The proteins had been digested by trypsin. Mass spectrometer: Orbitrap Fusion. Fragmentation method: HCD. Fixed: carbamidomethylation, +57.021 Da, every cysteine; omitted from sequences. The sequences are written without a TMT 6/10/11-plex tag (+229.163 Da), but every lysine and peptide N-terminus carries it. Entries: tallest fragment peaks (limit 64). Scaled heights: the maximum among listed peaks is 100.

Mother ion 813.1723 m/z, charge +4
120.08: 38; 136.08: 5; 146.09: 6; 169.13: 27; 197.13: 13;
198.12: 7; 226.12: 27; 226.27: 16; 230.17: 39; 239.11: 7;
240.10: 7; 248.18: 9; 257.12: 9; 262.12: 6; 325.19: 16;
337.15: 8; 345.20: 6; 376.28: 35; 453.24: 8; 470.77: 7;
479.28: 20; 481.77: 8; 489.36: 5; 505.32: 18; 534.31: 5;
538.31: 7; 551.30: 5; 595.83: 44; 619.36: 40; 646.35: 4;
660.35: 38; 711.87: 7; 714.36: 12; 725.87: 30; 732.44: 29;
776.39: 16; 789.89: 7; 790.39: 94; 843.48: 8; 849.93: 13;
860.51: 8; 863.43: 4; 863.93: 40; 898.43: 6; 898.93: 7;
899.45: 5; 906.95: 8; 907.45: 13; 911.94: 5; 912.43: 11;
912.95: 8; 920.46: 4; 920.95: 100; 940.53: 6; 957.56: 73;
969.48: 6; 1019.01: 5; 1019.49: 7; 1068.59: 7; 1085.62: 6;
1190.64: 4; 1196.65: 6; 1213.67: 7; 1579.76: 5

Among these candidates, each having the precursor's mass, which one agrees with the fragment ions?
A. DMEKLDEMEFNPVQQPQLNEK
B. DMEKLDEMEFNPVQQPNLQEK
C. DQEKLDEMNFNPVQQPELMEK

The answer is A, DMEKLDEMEFNPVQQPQLNEK. Matched b and y ion counts: 22 for A, 20 for B and 3 for C.

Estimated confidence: 99%
Identified fragments: y1 = 376.28, y2 = 505.32, y3 = 619.36, y4 = 732.44, y5 = 860.51, y6 = 957.56, y6²⁺ = 479.28, y7 = 1085.62, y8 = 1213.67, b1 = 345.20, b4²⁺ = 481.77, b5²⁺ = 538.31, b6 = 1190.64, b6²⁺ = 595.83, b7²⁺ = 660.35, b8²⁺ = 725.87, b9 = 1579.76, b9²⁺ = 790.39, b10²⁺ = 863.93, b11²⁺ = 920.95, b12²⁺ = 969.48, b13²⁺ = 1019.01, y5-NH3 = 843.48, y6-NH3 = 940.53, y6-NH3²⁺ = 470.77, y7-NH3 = 1068.59, y7-H2O²⁺ = 534.31, y8-NH3 = 1196.65, b11-H2O²⁺ = 911.94, b11-NH3²⁺ = 912.43, internal-PV-CO = 169.13, internal-PV = 197.13, internal-QP-CO = 198.12, internal-QP = 226.12, internal-QQ = 257.12, internal-FN = 262.12, internal-PVQ = 325.19, internal-PVQQ = 453.24, immonium F = 120.08, intact tag = 230.17